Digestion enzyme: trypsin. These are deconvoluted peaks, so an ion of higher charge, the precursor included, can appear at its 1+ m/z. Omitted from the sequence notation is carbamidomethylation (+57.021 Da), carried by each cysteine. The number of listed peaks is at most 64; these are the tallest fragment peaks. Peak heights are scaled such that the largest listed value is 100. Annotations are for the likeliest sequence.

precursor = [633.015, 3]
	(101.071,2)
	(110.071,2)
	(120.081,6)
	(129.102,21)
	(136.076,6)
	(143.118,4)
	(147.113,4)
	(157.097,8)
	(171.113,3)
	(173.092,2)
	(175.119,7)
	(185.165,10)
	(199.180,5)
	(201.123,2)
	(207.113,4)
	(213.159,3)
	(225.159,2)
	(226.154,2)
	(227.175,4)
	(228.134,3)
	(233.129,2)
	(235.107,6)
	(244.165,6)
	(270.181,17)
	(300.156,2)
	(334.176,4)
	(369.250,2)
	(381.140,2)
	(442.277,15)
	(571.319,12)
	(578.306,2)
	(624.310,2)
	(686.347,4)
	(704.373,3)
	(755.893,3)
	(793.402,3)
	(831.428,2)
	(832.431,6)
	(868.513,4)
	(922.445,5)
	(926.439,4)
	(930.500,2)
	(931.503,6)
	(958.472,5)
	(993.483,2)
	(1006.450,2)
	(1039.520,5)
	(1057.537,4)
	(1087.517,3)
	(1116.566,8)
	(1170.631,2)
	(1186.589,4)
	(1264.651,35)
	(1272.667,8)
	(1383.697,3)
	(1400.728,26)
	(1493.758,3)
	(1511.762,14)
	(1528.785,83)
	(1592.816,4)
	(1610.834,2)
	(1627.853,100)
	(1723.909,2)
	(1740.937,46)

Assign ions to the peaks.
y1 at 175.119 | y4 at 442.277 | y5 at 571.319 | y6 at 686.347 | y10 at 1116.566 | y11 at 1272.667 | y12 at 1400.728 | y13 at 1528.785 | y14 at 1627.853 | y15 at 1740.937 | b2 at 157.097 | b3 at 270.181 | b4 at 369.250 | y12-NH3 at 1383.697 | y13-NH3 at 1511.762 | y13-H2O²⁺ at 755.893 | y14-NH3 at 1610.834 | y15-NH3 at 1723.909 | b15-NH3 at 1592.816 | a2 at 129.102 | internal-GL-CO at 143.118 | internal-GL at 171.113 | internal-VI-CO at 185.165 | internal-VI at 213.159 | internal-VQ at 228.134 | internal-GYL at 334.176 | imm. Q at 101.071 | imm. Y at 136.076

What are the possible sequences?
GVIVQQRPGYLDEPGLR [99%]

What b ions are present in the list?
b2, b3 and b4.

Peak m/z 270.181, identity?
The identity of the m/z 270.181 peak is b3: the first 3 residues (GVI), charge 1+.

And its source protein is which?
THO complex subunit 2 (LOC104212507, A0A1U7UVN6, Nicotiana sylvestris), residues 1808 to 1824 (not unique: other genes encoding it, 2).

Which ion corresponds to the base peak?
The ion at m/z 1627.853 is y14, corresponding to the last 14 residues (VQQRPGYLDEPGLR), charge 1+.